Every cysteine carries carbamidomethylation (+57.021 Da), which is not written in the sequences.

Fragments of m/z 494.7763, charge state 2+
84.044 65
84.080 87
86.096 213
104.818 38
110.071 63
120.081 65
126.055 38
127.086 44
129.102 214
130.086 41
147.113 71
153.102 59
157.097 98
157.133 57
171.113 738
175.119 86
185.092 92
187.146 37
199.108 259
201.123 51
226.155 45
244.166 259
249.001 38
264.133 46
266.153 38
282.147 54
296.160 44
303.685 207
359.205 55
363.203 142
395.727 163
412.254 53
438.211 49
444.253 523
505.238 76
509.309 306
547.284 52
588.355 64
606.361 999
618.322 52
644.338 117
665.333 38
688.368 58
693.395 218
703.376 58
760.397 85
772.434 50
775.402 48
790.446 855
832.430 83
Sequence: TPPSPPPAPK
Estimated probability: 0.99
Formula: C46H73N11O13; Theoretical neutral mass: 987.5389 Da; Error: -0.9 ppm; Bond coverage: 8 of 9; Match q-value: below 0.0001; From protein: Uncharacterized protein (TGME49_235340, S8EWI7); Taxon: Toxoplasma gondii
Matched peaks: 84.080 -> K-NH3 immonium | 129.102 -> y1-H2O | 130.086 -> y1-NH3 | 147.113 -> y1 | 157.097 -> int PS-CO | 171.113 -> a2 | 185.092 -> int PS | 199.108 -> b2 | 226.155 -> y2-H2O | 244.166 -> y2 | 264.133 -> int PPS-H2O | 282.147 -> int PPS | 296.160 -> b3 | 303.685 -> y6++ | 363.203 -> int PPPA | 395.727 -> y8++ | 412.254 -> y4 | 444.253 -> y9++ | 509.309 -> y5 | 547.284 -> int PSPPPA | 606.361 -> y6 | 693.395 -> y7 | 772.434 -> y8-H2O | 790.446 -> y8

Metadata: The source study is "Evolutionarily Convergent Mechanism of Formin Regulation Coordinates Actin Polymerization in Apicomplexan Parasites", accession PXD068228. Organism(s): Toxoplasma gondii ME49. Recorded for this sample: strain: ME49; extract: in-gel tryptic digest. Enzymatic digestion was performed using trypsin. Analysis was carried out on Orbitrap Eclipse.